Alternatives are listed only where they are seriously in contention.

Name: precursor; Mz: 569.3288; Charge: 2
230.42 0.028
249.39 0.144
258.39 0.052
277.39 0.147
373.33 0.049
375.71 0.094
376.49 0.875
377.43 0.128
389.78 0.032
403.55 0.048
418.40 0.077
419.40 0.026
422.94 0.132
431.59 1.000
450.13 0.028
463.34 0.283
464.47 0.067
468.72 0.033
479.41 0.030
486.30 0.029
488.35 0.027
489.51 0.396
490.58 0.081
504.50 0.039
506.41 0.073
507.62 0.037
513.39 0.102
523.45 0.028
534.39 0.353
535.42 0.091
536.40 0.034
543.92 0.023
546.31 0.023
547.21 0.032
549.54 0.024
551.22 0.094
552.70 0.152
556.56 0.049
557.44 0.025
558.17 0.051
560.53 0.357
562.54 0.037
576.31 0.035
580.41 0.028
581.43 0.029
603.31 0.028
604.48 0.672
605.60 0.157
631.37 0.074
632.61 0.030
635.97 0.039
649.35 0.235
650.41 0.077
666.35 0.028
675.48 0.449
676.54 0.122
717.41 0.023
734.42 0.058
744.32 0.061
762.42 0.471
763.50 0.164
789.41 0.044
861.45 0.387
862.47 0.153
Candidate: LYWADLK[TMT6plex]
Reliability: 0.98
Runners-up: none close
Precursor error: -0.2 ppm
Intensity explained: 79%
Backbone bonds with an ion: 5 of 6
Protein match: Transferrin receptor protein 1 (Tfrc, Q62351)
Taxon: Mus musculus
Precursor neutral mass: 1136.643 Da
Ions assigned:
249.39 a2
277.39 b2
376.49 y1
377.43 y1 isotope
431.59 y5 2+
463.34 b3
464.47 b3 isotope
489.51 y2
490.58 y2 isotope
506.41 a4
534.39 b4
535.42 b4 isotope
560.53 precursor-H2O 2+
604.48 y3
605.60 y3 isotope
631.37 b5-H2O
649.35 b5
650.41 b5 isotope
675.48 y4
676.54 y4 isotope
762.42 b6
763.50 b6 isotope
861.45 y5
862.47 y5 isotope

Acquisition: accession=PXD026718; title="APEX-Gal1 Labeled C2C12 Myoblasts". In terms of species, the sample is from Mus musculus. Lysate methanol-precipitated, dissolved in urea, reduced with TCEP, alkylated with iodoacetamide, biotinylated proteins enriched on streptavidin beads, trypsin digested, TMT labeled and pooled; EASY PepMap RSLC C18 nanoLC on Orbitrap Fusion Tribrid. Protease: trypsin. Note that the data were acquired on Orbitrap Fusion with CID fragmentation. The fragment scans are low resolution (about ±0.5 m/z).